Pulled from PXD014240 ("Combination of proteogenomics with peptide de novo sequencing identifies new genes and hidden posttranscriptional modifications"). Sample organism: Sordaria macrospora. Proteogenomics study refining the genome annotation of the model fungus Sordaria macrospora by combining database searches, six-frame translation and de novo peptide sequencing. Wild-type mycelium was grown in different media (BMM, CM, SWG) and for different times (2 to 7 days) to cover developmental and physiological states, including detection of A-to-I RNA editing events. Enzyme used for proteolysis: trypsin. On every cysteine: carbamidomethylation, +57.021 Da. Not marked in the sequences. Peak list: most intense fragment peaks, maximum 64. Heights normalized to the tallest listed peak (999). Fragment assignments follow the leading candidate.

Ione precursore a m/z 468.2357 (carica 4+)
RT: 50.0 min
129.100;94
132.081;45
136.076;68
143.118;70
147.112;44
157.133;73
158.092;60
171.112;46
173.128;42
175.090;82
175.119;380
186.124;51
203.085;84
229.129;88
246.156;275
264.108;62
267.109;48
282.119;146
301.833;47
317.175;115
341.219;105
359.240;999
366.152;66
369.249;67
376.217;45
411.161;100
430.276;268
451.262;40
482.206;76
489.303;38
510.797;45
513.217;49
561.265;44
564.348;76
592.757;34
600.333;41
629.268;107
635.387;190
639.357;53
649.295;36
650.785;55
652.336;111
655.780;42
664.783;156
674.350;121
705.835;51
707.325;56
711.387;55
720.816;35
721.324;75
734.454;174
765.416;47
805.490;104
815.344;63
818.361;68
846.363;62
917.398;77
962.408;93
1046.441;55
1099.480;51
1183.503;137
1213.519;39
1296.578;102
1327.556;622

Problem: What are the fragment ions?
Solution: y(1) +R 175.12; y(2) +A 246.16; y(3) +L 359.24; y(4) +A 430.28; b(3) +SGH 282.12; b(4) +E 411.16; b(6) +AF 629.27; b(7) +W 815.34; b(8) +F 962.41; b(9) +H 1099.48; b(11) +GG 1213.52; b(12) +N 1327.56; b(13)^2 +L 720.82; y(1)-NH3 158.09; y(2)-NH3 229.13; b(3)-H2O 264.11; internal-HE 267.11; internal-HGGN 366.15; internal-LALA 369.25

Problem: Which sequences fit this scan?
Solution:
* SGHEAFWFHGGNLALAR (0.99)